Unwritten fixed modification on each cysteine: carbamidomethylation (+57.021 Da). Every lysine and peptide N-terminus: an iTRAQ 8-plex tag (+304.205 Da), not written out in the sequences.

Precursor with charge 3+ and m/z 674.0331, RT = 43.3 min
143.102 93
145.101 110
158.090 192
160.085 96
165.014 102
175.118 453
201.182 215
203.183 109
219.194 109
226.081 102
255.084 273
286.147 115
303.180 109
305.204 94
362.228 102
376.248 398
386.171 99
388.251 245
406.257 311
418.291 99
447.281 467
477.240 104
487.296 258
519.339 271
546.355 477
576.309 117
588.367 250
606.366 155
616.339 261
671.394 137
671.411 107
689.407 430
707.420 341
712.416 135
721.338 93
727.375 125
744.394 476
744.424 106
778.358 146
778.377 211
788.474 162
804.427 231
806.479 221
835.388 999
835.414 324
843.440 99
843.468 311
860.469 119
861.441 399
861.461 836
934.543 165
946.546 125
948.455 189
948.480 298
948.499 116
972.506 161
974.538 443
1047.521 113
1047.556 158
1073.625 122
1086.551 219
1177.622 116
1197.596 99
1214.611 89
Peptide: TLSTVQNEVQEALQR (99%)
Modified residues: only the fixed ones | Share of listed intensity explained: 37% | Bonds covered: 13 of 14 | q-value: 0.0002 | Species: Mus musculus | Measured neutral mass: 2019.077 Da | Residues whose order the peaks leave open: A12-L13
Ion assignments: y1 (175.12); y2 (303.18); y4 (487.30); y5 (616.34); y6 (744.39); y7 (843.47); y8 (972.51); y9 (1086.55); y10 (1214.61); b1 (406.26); b2 (519.34); b3 (606.37); b4 (707.42); b5 (806.48); b6 (934.54); b8 (1177.62); y1-NH3 (158.09); y2-NH3 (286.15); y6-NH3 (727.38); y10-NH3 (1197.60); b3-H2O (588.37); b4-H2O (689.41); b5-H2O (788.47)

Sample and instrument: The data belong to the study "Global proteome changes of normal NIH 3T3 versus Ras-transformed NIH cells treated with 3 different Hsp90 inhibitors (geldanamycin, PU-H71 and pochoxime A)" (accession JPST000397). Taxon: Mus musculus. Sample details: material: cultured fibroblast cells; time: 24 h treatment; medium: DMEM with 10% fetal bovine serum; mixed in run: normal NIH-3T3 and Ras-transformed NIH-3T3 cells treated with vehicle (DMSO), geldanamycin, PU-H71 or pochoxime A. The protein sample was treated with trypsin for digestion. Acquisition instrument: TripleTOF 5600.